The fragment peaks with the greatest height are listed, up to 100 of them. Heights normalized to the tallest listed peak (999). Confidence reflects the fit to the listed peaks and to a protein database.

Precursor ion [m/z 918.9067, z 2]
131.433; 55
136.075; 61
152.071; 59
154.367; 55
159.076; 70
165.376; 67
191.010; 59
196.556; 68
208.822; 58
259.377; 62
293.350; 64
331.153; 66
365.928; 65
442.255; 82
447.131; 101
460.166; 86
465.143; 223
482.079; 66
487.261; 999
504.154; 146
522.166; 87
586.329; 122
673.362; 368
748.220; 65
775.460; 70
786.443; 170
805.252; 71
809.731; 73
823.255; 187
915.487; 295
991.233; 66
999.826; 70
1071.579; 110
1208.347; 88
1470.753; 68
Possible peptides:
1. C(pyrocam)GYTGEDGVEISVPQSR	0.70
Peak labels:
136.075,immonium Y
159.076,int TG
447.131,b(4)-H2O
465.143,b(4)
487.261,y(4)
504.154,b(5)-H2O
522.166,b(5)
586.329,y(5)
673.362,y(6)
748.220,b(7)-H2O
786.443,y(7)
805.252,b(8)-H2O
823.255,b(8)
915.487,y(8)
1071.579,y(10)

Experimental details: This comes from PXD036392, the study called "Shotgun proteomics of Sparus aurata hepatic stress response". Species: Sparus aurata. Conditions of this sample: material: liver; trial: net handling; time: 45 days. Proteolytic enzyme: trypsin. The measurements were made on Q Exactive.